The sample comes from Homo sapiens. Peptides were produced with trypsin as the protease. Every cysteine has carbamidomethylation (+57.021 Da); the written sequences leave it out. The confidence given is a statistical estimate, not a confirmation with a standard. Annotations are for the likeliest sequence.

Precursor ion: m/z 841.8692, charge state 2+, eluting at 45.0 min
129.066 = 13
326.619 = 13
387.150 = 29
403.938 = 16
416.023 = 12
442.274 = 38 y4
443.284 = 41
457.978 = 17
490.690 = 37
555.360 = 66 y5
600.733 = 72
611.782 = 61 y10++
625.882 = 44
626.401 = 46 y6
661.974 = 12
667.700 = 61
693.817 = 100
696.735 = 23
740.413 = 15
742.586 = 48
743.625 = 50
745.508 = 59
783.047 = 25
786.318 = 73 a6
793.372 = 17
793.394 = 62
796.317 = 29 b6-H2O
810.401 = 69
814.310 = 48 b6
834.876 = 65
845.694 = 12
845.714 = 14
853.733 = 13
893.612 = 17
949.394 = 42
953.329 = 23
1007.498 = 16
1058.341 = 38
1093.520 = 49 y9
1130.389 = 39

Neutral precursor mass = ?
1681.724 Da, i.e. (m/z − 1.00728) × 2.

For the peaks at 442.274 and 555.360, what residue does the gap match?
Gap 113.086: leucine or isoleucine (L/I), residue mass 113.084.

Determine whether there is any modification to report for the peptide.
Modified: yes (cyclisation to pyroglutamate on the N-terminus and phosphorylation on Y7).

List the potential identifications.
(pyro)-QWYESHY(ph)ALPLGR - probable

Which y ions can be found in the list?
y4, y5, y6, y9 and y10.